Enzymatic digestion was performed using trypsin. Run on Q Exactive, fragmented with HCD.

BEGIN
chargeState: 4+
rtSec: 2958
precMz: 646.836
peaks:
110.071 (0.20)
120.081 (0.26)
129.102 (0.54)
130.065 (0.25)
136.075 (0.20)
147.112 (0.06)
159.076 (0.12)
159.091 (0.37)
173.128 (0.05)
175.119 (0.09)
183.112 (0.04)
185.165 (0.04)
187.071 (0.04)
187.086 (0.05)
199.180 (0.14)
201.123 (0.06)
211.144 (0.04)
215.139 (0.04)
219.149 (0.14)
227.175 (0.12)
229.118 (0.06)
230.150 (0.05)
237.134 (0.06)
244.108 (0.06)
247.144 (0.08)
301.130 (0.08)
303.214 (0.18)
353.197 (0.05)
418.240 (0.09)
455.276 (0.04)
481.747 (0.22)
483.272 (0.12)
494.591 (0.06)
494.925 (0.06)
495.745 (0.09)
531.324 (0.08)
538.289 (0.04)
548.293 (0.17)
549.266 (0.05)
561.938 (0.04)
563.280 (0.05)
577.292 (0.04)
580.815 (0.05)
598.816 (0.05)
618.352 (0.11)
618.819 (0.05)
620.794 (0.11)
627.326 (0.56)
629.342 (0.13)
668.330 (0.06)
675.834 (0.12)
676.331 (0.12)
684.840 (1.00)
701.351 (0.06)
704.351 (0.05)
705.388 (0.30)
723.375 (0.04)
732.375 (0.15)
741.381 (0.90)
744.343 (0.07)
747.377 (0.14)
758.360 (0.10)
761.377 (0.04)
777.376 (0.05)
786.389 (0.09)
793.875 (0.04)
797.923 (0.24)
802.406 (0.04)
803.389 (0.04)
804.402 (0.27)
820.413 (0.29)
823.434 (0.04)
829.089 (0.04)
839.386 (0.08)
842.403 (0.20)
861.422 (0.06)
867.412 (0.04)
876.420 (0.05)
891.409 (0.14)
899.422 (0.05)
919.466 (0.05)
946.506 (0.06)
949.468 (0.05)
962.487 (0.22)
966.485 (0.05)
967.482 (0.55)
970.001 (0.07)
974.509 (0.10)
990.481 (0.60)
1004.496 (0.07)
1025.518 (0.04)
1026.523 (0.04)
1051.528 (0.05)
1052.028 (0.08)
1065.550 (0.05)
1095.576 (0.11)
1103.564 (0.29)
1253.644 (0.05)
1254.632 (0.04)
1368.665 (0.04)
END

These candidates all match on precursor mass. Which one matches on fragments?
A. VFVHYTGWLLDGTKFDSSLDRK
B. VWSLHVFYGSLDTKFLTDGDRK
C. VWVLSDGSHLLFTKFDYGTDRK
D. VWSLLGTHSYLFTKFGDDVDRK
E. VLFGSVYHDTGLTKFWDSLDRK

The answer is A, VFVHYTGWLLDGTKFDSSLDRK. Counting the matched b and y ions gives 32 for A, 6 for B, 5 for C, 8 for D and 9 for E.

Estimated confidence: 0.99
Peaks accounted for:
mz,ion
110.071,Imm-H
120.081,Imm-F
129.102,y1-H2O
136.075,Imm-Y
147.112,y1
159.076,TG internal
159.091,Imm-W
173.128,SL-CO internal
183.112,SL-H2O internal
199.180,LL-CO internal
201.123,SL internal
219.149,a2
227.175,LL internal
229.118,LD internal
230.150,TK internal
237.134,VH internal
244.108,GW internal
247.144,b2
301.130,HY internal
303.214,y2
353.197,y6²⁺
418.240,y3
455.276,a4
483.272,b4
494.591,y13³⁺
494.925,y13³⁺ 13C
495.745,b8²⁺
531.324,y4
548.293,y9²⁺
598.816,y10²⁺
618.352,y5
618.819,y11-NH3²⁺
627.326,y11²⁺
675.834,y12-H2O²⁺
676.331,y12-NH3²⁺
684.840,y12²⁺
701.351,y18³⁺
705.388,y6
732.375,y13-H2O²⁺
741.381,y13²⁺
747.377,b6
761.377,b20³⁺
786.389,b7-H2O
797.923,y14²⁺
802.406,y7-H2O
803.389,y7-NH3
804.402,b7
820.413,y7
829.089,y21³⁺
919.466,y16²⁺
949.468,y8-H2O
962.487,a8
967.482,y8
970.001,y17²⁺
990.481,b8
1051.528,y18²⁺
1052.028,y18²⁺ 13C
1095.576,y9
1103.564,b9
1253.644,y11
1368.665,y12